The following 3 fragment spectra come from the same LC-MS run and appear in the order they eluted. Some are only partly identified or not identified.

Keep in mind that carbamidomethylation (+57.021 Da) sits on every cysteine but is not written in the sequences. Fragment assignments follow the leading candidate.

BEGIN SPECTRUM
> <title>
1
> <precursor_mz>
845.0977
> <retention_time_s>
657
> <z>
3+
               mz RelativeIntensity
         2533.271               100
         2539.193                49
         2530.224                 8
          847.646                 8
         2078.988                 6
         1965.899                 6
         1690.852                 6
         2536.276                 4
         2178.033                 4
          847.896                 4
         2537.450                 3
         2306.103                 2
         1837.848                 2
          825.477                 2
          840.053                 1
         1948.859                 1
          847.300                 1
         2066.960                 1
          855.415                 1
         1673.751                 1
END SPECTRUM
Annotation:
  2533.271 prec
  2078.988 y17
  1965.899 y16
  2178.033 y18
  1837.848 y15
  825.477 b7
  1948.859 y16-17
Sequence: ILEVLQEPDNHHVS(fo)AEDLYKR
Match confidence: doubtful, 30%
Close rivals: none in contention

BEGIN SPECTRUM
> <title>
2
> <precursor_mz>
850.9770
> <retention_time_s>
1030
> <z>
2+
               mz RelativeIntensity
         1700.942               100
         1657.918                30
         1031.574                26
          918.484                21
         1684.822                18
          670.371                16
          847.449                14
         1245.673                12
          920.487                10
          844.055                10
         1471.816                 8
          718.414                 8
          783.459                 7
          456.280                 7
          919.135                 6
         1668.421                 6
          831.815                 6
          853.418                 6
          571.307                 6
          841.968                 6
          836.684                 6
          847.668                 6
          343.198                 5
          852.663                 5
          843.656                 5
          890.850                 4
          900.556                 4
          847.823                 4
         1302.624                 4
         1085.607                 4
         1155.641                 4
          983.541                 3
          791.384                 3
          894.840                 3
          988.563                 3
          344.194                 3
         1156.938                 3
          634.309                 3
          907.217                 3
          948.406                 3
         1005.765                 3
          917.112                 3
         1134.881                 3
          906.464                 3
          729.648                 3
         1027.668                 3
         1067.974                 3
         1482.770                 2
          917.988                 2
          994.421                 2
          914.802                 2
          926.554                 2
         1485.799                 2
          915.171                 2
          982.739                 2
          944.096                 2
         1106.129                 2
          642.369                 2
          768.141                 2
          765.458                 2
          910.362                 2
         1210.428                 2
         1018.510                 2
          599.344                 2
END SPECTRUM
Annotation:
  1700.942 prec
  1031.574 y9
  918.484 y8
  670.371 b6
  847.449 y7
  1245.673 y11
  1471.816 y13
  718.414 y6
  783.459 b7
  456.280 b4
  571.307 b5
  841.968 prec-18^2
  343.198 b3
  983.541 b9
  765.458 b7-18
Sequence: TQLIDVIAEK(carb)AELSK
Match confidence: leaning, 75%
Close rivals: TQLIDVIAEKAELSK(carb) (doubtful, 10%)
The fragments leave the site open.

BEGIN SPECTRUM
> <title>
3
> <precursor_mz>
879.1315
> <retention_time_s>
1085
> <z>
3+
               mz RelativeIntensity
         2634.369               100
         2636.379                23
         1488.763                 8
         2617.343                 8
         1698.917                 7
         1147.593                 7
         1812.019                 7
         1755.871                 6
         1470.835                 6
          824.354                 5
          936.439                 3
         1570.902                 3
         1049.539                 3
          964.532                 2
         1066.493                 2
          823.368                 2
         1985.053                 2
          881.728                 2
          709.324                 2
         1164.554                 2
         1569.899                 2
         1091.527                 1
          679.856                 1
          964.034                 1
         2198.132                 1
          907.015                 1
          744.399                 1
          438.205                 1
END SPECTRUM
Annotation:
  1488.763 y14
  1698.917 b16
  1147.593 b11
  1812.019 b17
  1470.835 b14
  824.354 y8
  1570.902 b15 isotope
  964.532 b18^2 isotope
  1066.493 y10
  709.324 y7
  1569.899 b15
  964.034 b18^2
  2198.132 b21
  438.205 y4
Sequence: SKGEELFTGVVPILVELDGDVN(-nh3)GHK
Match confidence: doubtful, 35%
Close rivals: none in contention

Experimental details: organism=Escherichia coli. Experimental condition: material: affinity-purified GFP-mCherry reporter protein; extract: trypsin and chymotrypsin digest. The protein sample was treated with trypsin for digestion. The measurements were made on timsTOF Pro.